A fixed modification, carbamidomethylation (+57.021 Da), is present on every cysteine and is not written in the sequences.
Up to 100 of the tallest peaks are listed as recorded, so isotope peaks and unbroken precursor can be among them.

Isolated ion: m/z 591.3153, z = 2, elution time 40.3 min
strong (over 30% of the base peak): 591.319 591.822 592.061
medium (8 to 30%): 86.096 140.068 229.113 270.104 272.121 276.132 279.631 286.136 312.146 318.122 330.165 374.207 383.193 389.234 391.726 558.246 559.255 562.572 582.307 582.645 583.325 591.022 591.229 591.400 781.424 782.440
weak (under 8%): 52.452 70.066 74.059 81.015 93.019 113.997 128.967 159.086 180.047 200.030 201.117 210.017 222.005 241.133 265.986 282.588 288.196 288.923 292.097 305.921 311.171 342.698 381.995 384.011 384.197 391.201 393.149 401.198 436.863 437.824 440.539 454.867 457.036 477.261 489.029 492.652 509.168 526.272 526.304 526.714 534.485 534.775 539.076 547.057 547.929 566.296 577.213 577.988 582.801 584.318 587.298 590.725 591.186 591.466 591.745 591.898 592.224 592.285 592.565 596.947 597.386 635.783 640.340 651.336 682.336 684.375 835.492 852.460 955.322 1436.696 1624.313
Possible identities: {"IDTAPTGHTLR": "firm"}
Modifications: none; Chemical formula: C50H84N16O17; Precursor error: -3.4 ppm; Cleavages seen: 8 of 10; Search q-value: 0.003; Protein: Arsenic ABC transporter ATPase (arsA, I3R2E6); Species: Haloferax mediterranei; Precursor neutral mass: 1180.616 Da; Termini: one end was not made by the enzyme; Order not shown by the fragments: H8-T9, L10-R11
Explained peaks:
288.196,y2
526.304,y4
583.325,y5
684.375,y6
342.698,y6(2+)
781.424,y7
852.460,y8
477.261,y9(2+)
534.775,y10(2+)
229.113,b2
330.165,b3
401.198,b4
566.296,y5-NH3
383.193,b4-H2O
582.307,prec-H2O(2+)
582.801,prec-NH3(2+)
70.066,imm(P)
74.059,imm(T)
86.096,imm(L/I)
384.197,b4-H2O iso1

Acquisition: Organism: Haloferax mediterranei ATCC 33500. Conditions of this sample: strain: R-4 (ATCC 33500); material: membrane fraction (detergent micelles); genotype: wild type; treatment: anaerobic with 50 mM nitrate (denitrifying); time: 6 days anaerobic incubation; medium: 20% salt water with 0.5% yeast extract; extract: Triton X-100 solubilised membrane proteins; method: reversed-phase peptide LC, positive ESI QTOF, Auto MS/MS. The enzyme used for digestion was trypsin. Fragmentation | CID.